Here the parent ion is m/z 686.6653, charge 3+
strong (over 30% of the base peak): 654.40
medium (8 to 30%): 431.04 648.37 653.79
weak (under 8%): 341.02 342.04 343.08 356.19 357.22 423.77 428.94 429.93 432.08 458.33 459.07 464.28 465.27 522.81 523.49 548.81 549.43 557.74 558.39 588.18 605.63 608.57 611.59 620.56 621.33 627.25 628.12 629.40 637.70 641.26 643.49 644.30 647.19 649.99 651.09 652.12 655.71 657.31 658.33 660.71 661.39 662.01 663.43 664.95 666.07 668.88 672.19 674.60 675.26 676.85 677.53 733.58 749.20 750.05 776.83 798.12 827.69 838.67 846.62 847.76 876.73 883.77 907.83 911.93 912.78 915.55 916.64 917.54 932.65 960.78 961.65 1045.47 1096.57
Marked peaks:
- y8-H3PO4++, 458.33
- y4+, 464.28
- y4+ iso1, 465.27
- b10-H3PO4++, 557.74
- y10++, 628.12
- precursor-H3PO4+++, 654.40
- b6-H2O+, 657.31
- b16-H3PO4++, 907.83
- y15++, 932.65
- b9+, 1045.47
Assignment: HGLTHEELKS(+79.97)PREPGYK (confident)
Elemental formula: C87H137N26O30P
Calculated mass: 2056.9732 Da
Mass error: +0.4 ppm
Bond coverage: 4 of 16
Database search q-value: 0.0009
Organism: Mus musculus

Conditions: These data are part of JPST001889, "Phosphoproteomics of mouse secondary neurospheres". Derived from Mus musculus. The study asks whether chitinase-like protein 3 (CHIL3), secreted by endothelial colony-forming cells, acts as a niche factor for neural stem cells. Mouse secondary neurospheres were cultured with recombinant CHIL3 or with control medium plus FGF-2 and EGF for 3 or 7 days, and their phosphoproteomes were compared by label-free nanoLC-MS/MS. Conditions of this sample: material: secondary neurospheres (neural stem cells). Cleaved with trypsin. MS instrument: LTQ Orbitrap. Fragment m/z values are accurate only to about 0.5.